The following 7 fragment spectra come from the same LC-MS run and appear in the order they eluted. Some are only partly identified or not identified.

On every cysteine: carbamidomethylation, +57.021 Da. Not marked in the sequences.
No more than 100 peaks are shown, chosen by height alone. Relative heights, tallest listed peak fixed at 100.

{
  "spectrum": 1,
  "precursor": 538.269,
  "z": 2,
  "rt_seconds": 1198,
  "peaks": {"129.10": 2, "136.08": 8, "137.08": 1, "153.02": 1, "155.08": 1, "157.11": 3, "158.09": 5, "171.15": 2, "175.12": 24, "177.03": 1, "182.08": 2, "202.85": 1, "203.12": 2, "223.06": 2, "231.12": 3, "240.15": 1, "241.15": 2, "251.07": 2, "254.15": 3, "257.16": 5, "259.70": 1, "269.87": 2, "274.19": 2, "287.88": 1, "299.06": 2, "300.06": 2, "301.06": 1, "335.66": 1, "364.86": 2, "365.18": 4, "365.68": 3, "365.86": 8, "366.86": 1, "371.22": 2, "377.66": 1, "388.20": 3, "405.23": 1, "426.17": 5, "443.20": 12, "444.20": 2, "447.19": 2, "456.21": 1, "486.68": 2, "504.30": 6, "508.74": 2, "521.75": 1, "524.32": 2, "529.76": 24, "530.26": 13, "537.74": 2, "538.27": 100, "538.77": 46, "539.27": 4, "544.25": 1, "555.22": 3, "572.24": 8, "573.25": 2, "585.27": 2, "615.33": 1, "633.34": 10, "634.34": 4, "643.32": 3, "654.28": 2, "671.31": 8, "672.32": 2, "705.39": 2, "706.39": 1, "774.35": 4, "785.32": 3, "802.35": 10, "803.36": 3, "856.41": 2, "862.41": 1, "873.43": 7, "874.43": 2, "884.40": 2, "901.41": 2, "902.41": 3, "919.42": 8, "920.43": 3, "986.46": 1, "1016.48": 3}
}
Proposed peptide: RGNDEVMVR
How sure: firm
Identified fragments: y1 (175.12), y2 (274.19), y3 (405.23), y4 (504.30), y5 (633.34), y7 (862.41), y8 (919.42), b4 (443.20), b5 (572.24), b6 (671.31), b7 (802.35), b8 (901.41), y1-H2O (157.11), y1-NH3 (158.09), y2-NH3 (257.16), y3-NH3 (388.20), y5-H2O (615.33), y8-NH3 (902.41), b4-NH3 (426.17), b5-NH3 (555.22), b6-NH3 (654.28), b7-NH3 (785.32), b8-NH3 (884.40), a5 (544.25), a6 (643.32), a7 (774.35), parent-NH3 2+ (529.76), parent 2+ (538.27), int. VM-CO (203.12), int. VM (231.12), b4 isotope (444.20), parent-NH3 2+ isotope (530.26), parent 2+ isotope (538.77), parent 2+ 2nd isotope (539.27), y5 isotope (634.34), b6 isotope (672.32), b7 isotope (803.36), y8 isotope (920.43)

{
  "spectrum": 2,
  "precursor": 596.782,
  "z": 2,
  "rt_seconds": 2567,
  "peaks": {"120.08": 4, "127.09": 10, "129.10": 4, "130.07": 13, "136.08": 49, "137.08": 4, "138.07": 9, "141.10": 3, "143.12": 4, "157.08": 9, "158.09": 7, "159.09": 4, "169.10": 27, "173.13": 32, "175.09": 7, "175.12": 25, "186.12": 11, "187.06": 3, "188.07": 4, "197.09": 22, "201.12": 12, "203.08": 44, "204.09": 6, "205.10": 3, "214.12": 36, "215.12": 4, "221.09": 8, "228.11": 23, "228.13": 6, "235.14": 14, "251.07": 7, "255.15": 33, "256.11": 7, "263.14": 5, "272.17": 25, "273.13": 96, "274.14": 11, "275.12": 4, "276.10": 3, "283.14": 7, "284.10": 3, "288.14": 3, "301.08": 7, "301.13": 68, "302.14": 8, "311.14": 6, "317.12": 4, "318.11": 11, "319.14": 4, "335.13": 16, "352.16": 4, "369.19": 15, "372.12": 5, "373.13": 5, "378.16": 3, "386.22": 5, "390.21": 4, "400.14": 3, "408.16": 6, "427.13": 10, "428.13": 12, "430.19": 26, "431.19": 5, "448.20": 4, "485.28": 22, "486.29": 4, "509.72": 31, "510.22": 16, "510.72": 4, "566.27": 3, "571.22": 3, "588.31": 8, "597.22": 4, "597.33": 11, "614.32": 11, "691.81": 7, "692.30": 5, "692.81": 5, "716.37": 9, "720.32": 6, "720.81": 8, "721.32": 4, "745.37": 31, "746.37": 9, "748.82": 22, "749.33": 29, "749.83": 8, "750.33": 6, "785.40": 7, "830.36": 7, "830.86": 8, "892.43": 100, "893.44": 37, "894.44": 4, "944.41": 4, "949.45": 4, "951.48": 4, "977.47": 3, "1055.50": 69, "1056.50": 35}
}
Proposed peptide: HYFMEVNPR
How sure: firm
Identified fragments: y1 (175.12), y2 (272.17), y3 (386.22), y4 (485.28), y5 (614.32), y6 (745.37), y7 (892.43), y8 (1055.50), b2 (301.13), b3 (448.20), y1-NH3 (158.09), y2-NH3 (255.15), y3-NH3 (369.19), b3-H2O (430.19), a2 (273.13), int. VN-CO (186.12), int. VN (214.12), int. YF-CO (283.14), int. YF (311.14), int. FME (408.16), immonium F (120.08), immonium Y (136.08), immonium Y isotope (137.08), int. VN isotope (215.12), a2 isotope (274.14), b2 isotope (302.14), b3-H2O isotope (431.19), y4 isotope (486.29), y6 isotope (746.37), y7 isotope (893.44), y7 2nd isotope (894.44), y8 isotope (1056.50)

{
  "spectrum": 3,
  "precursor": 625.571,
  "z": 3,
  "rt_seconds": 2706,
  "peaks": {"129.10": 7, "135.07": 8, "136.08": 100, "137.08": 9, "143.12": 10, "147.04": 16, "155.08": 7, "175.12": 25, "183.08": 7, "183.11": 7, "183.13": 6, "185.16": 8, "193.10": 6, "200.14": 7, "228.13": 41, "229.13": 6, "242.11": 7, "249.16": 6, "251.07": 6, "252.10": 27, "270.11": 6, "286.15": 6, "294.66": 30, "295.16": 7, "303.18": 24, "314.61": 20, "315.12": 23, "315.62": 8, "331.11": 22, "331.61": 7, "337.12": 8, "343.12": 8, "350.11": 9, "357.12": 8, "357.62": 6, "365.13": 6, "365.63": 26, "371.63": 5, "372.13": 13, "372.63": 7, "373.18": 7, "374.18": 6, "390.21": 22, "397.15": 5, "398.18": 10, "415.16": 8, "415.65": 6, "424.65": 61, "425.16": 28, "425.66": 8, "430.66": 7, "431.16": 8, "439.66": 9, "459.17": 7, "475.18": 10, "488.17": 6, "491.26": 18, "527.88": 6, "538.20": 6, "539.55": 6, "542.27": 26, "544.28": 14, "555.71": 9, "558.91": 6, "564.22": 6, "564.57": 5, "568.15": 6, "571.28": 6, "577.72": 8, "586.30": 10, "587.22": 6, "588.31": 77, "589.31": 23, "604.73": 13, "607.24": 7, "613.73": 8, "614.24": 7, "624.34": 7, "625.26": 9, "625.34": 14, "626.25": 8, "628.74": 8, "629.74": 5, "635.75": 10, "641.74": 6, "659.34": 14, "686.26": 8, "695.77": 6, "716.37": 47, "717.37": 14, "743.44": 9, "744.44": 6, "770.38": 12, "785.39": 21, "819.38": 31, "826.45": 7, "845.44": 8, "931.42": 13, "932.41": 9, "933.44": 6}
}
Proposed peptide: not identified

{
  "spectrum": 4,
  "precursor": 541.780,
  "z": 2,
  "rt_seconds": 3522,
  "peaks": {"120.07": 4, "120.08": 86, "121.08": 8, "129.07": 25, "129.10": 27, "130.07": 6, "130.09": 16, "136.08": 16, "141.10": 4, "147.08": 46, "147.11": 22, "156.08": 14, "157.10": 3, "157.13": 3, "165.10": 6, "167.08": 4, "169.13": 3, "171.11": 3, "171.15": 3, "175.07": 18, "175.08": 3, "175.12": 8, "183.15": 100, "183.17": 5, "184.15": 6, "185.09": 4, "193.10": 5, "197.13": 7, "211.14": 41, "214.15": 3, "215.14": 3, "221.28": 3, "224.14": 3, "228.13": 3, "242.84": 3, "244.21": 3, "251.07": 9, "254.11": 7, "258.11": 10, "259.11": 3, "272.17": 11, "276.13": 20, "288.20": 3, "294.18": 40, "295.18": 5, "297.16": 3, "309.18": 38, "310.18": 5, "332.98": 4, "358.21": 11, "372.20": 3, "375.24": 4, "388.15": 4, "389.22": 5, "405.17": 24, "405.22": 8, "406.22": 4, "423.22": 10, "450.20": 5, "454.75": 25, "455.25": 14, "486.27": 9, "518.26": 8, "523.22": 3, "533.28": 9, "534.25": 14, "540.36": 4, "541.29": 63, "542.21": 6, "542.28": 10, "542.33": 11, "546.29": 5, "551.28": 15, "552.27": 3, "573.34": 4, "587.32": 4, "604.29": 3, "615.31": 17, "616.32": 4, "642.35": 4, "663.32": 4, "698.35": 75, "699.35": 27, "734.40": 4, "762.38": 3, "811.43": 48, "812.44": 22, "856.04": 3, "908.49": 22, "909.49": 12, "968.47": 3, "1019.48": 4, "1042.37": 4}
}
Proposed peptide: SSPLFQEFK
How sure: firm
Identified fragments: y1 (147.11), y2 (294.18), y3 (423.22), y4 (551.28), y5 (698.35), y6 (811.43), y7 (908.49), y7 2+ (454.75), b2 (175.07), y1-H2O (129.10), y1-NH3 (130.09), y4-H2O (533.28), y4-NH3 (534.25), b3-H2O (254.11), a2 (147.08), int. SP-CO (157.10), int. SP-H2O (167.08), int. PL-CO (183.15), int. SP (185.09), int. PL (211.14), int. QE (258.11), int. FQ (276.13), int. PLF (358.21), int. LFQ (389.22), int. PLFQ (486.27), int. LFQE (518.26), int. PLFQE (615.31), int. PLFQEF (762.38), immonium F (120.08), immonium F isotope (121.08), int. PL-CO isotope (184.15), y2 isotope (295.18), y7 2+ isotope (455.25), int. PLFQE isotope (616.32), y5 isotope (699.35), y6 isotope (812.44), y7 isotope (909.49)

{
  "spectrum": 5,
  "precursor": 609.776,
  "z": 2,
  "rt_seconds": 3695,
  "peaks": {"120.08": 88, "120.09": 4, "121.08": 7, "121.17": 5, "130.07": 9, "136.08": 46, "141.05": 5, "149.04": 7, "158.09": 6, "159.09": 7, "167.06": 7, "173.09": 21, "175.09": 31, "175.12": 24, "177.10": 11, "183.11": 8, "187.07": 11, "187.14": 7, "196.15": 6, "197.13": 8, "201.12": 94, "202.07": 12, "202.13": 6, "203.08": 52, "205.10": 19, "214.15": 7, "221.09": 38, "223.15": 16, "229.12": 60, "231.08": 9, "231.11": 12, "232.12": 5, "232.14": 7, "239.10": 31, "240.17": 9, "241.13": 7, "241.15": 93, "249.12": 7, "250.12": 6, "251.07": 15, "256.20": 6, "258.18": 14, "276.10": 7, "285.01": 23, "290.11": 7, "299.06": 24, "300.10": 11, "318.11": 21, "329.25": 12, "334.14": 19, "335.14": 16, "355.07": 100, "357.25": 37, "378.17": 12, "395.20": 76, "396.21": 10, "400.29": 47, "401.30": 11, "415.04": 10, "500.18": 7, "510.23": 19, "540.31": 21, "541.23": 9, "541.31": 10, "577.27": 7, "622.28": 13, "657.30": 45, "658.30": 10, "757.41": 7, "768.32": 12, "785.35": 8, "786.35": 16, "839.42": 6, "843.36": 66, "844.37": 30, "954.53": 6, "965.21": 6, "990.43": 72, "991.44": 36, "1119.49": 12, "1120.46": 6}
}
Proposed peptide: VEFGEFDYGR
How sure: firm
Identified fragments: y1 (175.12), y2 (232.14), y3 (395.20), y4 (510.23), y5 (657.30), y6 (786.35), y7 (843.36), y8 (990.43), y9 (1119.49), b2 (229.12), y1-NH3 (158.09), y3-NH3 (378.17), y6-H2O (768.32), a2 (201.12), int. FG-CO (177.10), int. GE (187.07), int. FG (205.10), int. YG (221.09), int. EFG (334.14), immonium F (120.08), immonium Y (136.08), immonium F isotope (121.08), a2 isotope (202.13), y3 isotope (396.21), y5 isotope (658.30), y8 isotope (991.44)

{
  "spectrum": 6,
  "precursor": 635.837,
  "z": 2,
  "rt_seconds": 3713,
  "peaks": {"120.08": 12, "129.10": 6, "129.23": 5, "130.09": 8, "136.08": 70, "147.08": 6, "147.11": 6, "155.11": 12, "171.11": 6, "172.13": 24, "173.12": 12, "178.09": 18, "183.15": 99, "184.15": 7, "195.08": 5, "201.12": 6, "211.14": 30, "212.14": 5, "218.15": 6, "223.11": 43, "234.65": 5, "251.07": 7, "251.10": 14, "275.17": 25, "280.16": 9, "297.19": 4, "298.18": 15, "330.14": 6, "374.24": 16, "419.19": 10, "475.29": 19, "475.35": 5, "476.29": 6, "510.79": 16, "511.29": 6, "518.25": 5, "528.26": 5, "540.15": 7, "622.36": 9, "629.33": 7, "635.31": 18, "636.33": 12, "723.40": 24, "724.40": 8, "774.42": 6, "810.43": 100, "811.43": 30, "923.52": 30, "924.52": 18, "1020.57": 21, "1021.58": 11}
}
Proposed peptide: YSPLSTFTVGAK
How sure: firm
Identified fragments: y1 (147.11), y2 (218.15), y3 (275.17), y4 (374.24), y5 (475.29), y6 (622.36), y7 (723.40), y8 (810.43), y9 (923.52), y10 (1020.57), y10 2+ (510.79), b2 (251.10), y1-H2O (129.10), y1-NH3 (130.09), y2-NH3 (201.12), b3-H2O (330.14), a2 (223.11), int. PL-CO (183.15), int. PL (211.14), int. SPL-H2O (280.16), int. SPL (298.18), immonium F (120.08), immonium Y (136.08), int. PL-CO isotope (184.15), y5 isotope (476.29), y10 2+ isotope (511.29), y8 isotope (811.43), y9 isotope (924.52), y10 isotope (1021.58)

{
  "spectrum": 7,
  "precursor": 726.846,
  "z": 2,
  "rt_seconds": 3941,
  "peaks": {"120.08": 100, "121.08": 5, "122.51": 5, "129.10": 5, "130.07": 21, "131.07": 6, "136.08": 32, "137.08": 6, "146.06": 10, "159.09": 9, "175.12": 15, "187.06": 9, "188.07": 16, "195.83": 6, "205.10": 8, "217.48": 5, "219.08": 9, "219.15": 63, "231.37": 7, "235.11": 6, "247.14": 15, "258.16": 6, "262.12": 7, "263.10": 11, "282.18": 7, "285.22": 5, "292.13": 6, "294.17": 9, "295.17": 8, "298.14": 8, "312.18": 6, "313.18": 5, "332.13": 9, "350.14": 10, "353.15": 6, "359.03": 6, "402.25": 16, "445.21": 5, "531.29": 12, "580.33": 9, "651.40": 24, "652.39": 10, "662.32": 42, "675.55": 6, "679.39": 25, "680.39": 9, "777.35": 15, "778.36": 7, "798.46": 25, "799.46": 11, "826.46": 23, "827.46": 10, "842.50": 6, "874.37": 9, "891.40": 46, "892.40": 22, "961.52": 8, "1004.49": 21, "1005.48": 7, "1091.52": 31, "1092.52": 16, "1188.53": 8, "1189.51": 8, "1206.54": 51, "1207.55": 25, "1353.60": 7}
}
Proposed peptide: VFDSLNDMENLR
How sure: firm
Identified fragments: y1 (175.12), y3 (402.25), y4 (531.29), y5 (662.32), y6 (777.35), y7 (891.40), y8 (1004.49), y9 (1091.52), y10 (1206.54), y11 (1353.60), b2 (247.14), y7-NH3 (874.37), y10-H2O (1188.53), y10-NH3 (1189.51), a2 (219.15), int. FD-CO (235.11), int. FD (263.10), int. FDS-H2O (332.13), int. FDS (350.14), immonium F (120.08), immonium F isotope (121.08), y6 isotope (778.36), y7 isotope (892.40), y9 isotope (1092.52), y10 isotope (1207.55)

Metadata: The study examines the function and protein binding partners of the bacterial sulfonolipid IOR-1A, an inhibitor of rosette formation in the choanoflagellate Salpingoeca rosetta. Synthetic photoaffinity IOR probes were applied to live cells or lysates of S. rosetta and of the bacteria Algoriphagus machipongonensis and Echinicola pacifica. After UV crosslinking, probe-bound proteins were enriched and identified by chemical proteomics. Proteins were cut into peptides with trypsin.